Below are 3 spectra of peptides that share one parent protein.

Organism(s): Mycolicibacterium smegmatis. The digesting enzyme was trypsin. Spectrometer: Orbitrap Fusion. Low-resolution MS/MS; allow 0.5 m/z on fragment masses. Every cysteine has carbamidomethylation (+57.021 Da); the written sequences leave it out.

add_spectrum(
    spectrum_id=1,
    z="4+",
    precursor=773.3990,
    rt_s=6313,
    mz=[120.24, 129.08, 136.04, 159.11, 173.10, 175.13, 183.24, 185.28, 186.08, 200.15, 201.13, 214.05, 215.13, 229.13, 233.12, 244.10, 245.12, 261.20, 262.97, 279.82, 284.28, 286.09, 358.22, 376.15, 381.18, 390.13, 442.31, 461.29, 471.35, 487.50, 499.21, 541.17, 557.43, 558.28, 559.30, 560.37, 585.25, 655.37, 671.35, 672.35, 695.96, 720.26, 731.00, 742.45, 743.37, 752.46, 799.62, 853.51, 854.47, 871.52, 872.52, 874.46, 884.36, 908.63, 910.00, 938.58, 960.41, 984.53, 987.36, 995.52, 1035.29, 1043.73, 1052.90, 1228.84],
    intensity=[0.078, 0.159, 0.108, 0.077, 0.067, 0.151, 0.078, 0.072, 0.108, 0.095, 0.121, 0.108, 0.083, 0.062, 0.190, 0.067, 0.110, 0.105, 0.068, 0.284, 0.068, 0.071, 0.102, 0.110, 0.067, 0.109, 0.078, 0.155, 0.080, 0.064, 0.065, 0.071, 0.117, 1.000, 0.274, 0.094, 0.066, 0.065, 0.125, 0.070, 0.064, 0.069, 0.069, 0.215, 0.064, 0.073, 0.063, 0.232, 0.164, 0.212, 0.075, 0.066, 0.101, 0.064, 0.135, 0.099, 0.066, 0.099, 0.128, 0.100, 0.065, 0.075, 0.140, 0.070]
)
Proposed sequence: LFDELGVNVNNGLSDLYDKIEALPASQR
Assignment confidence: 0.99
Labelled peaks:
* 136.04 = Imm-Y
* 175.13 = y(1)
* 233.12 = a(2)
* 261.20 = b(2)
* 279.82 = y(5)²⁺
* 286.09 = y(2)-NH3
* 358.22 = b(3)-H2O
* 376.15 = b(3)
* 390.13 = y(3)
* 461.29 = y(4)
* 541.17 = y(5)-NH3
* 558.28 = y(5)
* 559.30 = y(5)+i
* 671.35 = y(6)
* 672.35 = y(6)+i
* 742.45 = y(7)
* 743.37 = y(7)+i
* 752.46 = y(13)²⁺
* 853.51 = y(15)²⁺ or y(8)-H2O
* 871.52 = y(8)
* 872.52 = y(8)+i
* 910.00 = y(16)²⁺
* 938.58 = y(17)²⁺
* 984.53 = y(9)
* 995.52 = y(18)²⁺
* 1052.90 = y(19)²⁺

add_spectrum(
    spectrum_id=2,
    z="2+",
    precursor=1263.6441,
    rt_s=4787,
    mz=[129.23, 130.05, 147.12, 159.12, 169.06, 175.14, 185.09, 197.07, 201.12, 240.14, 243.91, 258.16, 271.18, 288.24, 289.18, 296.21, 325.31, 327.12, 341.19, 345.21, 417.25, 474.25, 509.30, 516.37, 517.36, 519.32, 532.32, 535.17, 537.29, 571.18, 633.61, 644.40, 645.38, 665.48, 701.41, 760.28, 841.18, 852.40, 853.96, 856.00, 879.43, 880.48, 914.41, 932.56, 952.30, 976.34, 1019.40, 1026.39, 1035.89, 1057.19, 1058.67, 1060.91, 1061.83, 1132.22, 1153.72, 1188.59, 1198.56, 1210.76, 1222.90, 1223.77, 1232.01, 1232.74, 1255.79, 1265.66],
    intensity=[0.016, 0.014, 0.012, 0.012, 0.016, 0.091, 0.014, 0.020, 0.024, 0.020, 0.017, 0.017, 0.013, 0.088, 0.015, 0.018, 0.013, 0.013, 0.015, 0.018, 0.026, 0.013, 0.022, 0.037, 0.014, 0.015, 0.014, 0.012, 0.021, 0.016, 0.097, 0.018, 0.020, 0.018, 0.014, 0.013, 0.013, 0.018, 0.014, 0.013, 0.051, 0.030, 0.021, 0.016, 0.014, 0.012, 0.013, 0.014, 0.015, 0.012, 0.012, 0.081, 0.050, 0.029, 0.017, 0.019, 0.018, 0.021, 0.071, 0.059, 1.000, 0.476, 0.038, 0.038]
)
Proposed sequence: LSGM(+15.99)PVVFWLDTERPHEVELR
Assignment confidence: 0.99
Labelled peaks:
* 175.14 = y(1)
* 201.12 = b(2)
* 288.24 = y(2)
* 417.25 = y(3)
* 516.37 = y(4)
* 517.36 = y(4)+i
* 633.61 = y(10)²⁺
* 645.38 = y(5)
* 879.43 = y(7)
* 880.48 = y(7)+i
* 1265.66 = y(10)

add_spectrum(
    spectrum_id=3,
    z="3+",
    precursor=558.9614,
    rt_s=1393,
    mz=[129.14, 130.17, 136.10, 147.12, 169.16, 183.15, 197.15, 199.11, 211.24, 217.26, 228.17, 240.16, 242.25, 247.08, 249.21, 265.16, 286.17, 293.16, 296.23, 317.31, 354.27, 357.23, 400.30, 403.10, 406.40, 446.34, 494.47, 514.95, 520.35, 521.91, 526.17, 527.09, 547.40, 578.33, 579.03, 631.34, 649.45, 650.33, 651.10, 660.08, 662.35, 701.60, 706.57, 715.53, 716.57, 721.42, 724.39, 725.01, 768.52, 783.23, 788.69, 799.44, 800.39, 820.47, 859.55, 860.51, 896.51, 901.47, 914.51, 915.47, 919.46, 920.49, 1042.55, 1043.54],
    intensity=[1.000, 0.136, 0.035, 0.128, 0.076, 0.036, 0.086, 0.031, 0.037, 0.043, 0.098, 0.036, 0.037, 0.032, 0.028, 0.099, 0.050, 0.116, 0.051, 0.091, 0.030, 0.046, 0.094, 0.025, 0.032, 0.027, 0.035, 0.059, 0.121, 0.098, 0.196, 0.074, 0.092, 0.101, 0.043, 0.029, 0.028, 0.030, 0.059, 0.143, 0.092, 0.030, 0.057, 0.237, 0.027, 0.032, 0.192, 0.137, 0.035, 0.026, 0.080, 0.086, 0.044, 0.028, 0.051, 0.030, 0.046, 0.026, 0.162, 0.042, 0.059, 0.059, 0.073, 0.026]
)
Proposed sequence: VKEYLKDHDTEGLK
Assignment confidence: 0.99
Labelled peaks:
* 129.14 = y(1)-H2O
* 136.10 = Imm-Y
* 147.12 = y(1)
* 211.24 = b(2)-NH3
* 228.17 = b(2)
* 242.25 = y(2)-H2O
* 293.16 = b(7)³⁺
* 317.31 = y(3) or b(5)²⁺
* 357.23 = b(3)
* 400.30 = y(7)²⁺
* 446.34 = y(4)
* 520.35 = b(4)
* 521.91 = y(9)²⁺
* 526.17 = y(13)³⁺
* 547.40 = y(5)
* 578.33 = y(10)²⁺
* 660.08 = y(11)²⁺
* 662.35 = y(6)
* 715.53 = y(12)-H2O²⁺
* 724.39 = y(12)²⁺
* 788.69 = y(13)²⁺
* 799.44 = y(7)
* 800.39 = y(7)+i
* 914.51 = y(8)
* 915.47 = y(8)+i
* 1042.55 = y(9)
* 1043.54 = y(9)+i

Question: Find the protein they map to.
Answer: Isocitrate dehydrogenase [NADP] (MSMEG_1654, A0QSZ3).

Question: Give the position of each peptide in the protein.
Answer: LFDELGVNVNNGLSDLYDKIEALPASQR (287-314), LSGMPVVFWLDTERPHEVELR (482-502), VKEYLKDHDTEGLK (505-518).

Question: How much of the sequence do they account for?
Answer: Coverage by residue: 63 of 743 (8%).